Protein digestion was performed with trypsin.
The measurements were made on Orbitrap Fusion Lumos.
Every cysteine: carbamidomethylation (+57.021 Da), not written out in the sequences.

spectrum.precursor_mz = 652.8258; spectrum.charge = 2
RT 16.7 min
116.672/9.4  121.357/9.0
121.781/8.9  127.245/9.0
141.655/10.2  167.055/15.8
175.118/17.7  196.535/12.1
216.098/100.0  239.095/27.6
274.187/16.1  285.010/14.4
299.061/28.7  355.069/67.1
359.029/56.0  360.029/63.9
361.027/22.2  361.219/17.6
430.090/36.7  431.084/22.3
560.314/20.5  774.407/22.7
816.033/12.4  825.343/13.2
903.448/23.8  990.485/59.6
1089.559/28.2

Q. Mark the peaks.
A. 175.12 y1, 274.19 y2, 361.22 y3, 560.31 y5, 774.41 y7, 903.45 y8, 990.49 y9, 1089.56 y10, 216.10 b2

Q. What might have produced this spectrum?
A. TNVSEDVAQSVR
Confidence: firm, 99%
Close rivals: nothing close